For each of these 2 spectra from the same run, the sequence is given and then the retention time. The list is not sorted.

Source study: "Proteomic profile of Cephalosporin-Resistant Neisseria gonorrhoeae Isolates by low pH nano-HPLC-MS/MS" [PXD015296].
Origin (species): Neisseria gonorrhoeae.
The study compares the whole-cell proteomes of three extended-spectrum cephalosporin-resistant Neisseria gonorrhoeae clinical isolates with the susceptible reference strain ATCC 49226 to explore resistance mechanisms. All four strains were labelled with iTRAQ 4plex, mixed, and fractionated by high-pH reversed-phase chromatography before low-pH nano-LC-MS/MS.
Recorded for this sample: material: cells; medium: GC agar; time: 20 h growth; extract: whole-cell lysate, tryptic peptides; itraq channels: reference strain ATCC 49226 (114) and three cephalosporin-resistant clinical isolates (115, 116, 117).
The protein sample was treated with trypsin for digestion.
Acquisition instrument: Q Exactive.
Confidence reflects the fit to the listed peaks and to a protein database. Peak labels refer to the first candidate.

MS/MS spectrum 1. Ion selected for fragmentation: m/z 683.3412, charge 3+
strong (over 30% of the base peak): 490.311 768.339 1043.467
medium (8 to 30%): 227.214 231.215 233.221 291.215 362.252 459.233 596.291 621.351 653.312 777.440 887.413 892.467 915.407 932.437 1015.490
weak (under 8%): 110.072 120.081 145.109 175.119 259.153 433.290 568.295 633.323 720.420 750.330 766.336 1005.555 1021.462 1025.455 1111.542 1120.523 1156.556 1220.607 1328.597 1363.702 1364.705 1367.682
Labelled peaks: y1 +K[iTRAQ4plex] 291.22 | y2 +A 362.25 | y3 +A 433.29 | y4 +G 490.31 | y5 +M 621.35 | y6 +V 720.42 | y7 +G 777.44 | y8 +N[Deamidated] 892.47 | y9 +I 1005.56 | b1 +[iTRAQ4plex]-N 259.15 | b3 +AE 459.23 | b4 +H 596.29 | b5 +G 653.31 | b6 +D 768.34 | b7 +F 915.41 | b8 +Q 1043.47 | b9 +I 1156.56 | b11 +N[Deamidated]G 1328.60 | b6-H2O 750.33 | b8-H2O 1025.46 | a4 568.30 | a7 887.41 | H immonium 110.07 | F immonium 120.08 | cleaved tag 145.11
Rank 1: [iTRAQ4plex]-NAEHGDFQIN[Deamidated]GVMGAAK[iTRAQ4plex]
Confidence in the match: almost certain, 99%
Competing matches: n/a
Retention time: 52.2 min

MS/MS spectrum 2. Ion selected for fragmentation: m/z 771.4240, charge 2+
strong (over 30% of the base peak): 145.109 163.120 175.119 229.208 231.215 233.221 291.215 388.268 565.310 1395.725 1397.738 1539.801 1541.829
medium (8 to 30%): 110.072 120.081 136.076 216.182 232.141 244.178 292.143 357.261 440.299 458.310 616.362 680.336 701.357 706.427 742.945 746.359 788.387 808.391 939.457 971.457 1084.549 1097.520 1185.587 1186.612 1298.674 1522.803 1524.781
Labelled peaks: y1 +R 175.12 | y4 +YVQ 565.31 | y5 +N[Deamidated] 680.34 | y6 +Q 808.39 | y7 +Y 971.46 | y8 +L 1084.55 | y9 +T 1185.59 | y10 +I 1298.67 | b1 +[iTRAQ4plex]-V 244.18 | b2 +I 357.26 | b3 +T 458.31 | b3-H2O 440.30 | a1 216.18 | Y immonium 136.08 | cleaved tag 145.11
Rank 1: [iTRAQ4plex]-VITLYQN[Deamidated]YVQR
Confidence in the match: almost certain, 98%
Competing matches: n/a
Retention time: 65.5 min